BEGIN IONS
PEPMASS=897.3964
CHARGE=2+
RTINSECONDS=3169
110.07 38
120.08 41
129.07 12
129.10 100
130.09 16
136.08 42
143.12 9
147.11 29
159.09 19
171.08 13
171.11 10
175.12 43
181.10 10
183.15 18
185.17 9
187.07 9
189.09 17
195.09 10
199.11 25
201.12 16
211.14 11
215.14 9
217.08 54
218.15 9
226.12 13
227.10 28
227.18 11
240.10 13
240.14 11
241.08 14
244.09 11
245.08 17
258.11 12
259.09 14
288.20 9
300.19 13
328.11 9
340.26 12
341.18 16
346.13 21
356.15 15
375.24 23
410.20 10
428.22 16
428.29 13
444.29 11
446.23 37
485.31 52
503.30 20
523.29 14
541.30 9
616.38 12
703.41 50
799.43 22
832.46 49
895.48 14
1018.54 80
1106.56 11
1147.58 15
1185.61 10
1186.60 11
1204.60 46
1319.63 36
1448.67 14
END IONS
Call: TDEEDGEWESLQSLR (confident)
Modified residues: none
Calculated mass: 1792.7752 Da
Precursor error: +1.7 ppm
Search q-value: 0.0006
Peptide ends: one end was not made by the enzyme
Fragment annotation: y(1) +R 175.12, y(2) +L 288.20, y(3) +S 375.24, y(4) +Q 503.30, y(5) +L 616.38, y(6) +S 703.41, y(7) +E 832.46, y(8) +W 1018.54, y(9) +E 1147.58, y(10) +G 1204.60, y(11) +D 1319.63, y(12) +E 1448.67, b(2) +TD 217.08, b(3) +E 346.13, y(10)-H2O 1186.60, b(3)-H2O 328.11, a(2) 189.09, imm(W) 159.09

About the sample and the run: Enzyme: trypsin. Fragment ions were generated by HCD.